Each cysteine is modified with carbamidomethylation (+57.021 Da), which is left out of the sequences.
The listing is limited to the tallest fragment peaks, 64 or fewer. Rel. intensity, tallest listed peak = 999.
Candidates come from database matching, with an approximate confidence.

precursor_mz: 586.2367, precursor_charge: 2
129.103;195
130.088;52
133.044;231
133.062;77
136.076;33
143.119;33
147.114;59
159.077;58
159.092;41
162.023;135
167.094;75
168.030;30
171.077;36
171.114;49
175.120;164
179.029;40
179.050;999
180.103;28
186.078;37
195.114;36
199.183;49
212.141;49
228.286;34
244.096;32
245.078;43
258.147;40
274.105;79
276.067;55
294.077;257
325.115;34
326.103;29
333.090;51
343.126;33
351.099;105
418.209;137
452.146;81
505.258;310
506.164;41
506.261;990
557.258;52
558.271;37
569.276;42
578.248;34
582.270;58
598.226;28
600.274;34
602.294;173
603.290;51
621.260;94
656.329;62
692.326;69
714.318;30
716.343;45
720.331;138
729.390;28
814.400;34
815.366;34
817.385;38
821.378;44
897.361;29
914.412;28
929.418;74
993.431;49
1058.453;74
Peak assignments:
mz,ion
179.050,y1 +C
294.077,y2 +D
351.099,y3 +G
452.146,y4 +T
621.260,b5
720.331,b6 +V
821.378,b7 +T
993.431,b9 +GD
276.067,y2-H2O
333.090,y3-H2O
212.141,b2-CH4SO
557.258,b5-CH4SO
656.329,b6-CH4SO
814.400,b8-CH4SO
258.147,int(VTG)
274.105,int(TGD)
133.044,imm(C(cam))
Possible identities: {"KM(ox)ETDVTGDC": "very strong, 99%"}
Mods: oxidation on M2
Elemental formula: C44H74N12O21S2
Theoretical neutral mass: 1170.4533 Da
Mass error: +4.7 ppm
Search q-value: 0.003
Neutral mass: 1170.459 Da
Termini: one end was not made by the enzyme
Order not shown by the fragments: K1-D5

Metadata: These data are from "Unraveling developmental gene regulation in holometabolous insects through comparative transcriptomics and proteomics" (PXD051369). This sample is of Bombyx mori origin. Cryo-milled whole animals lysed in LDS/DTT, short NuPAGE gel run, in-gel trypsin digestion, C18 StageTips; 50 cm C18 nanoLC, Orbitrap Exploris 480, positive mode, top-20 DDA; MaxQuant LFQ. Protease used: trypsin. Tandem mass spectra were obtained on Orbitrap Exploris 480 by means of HCD fragmentation.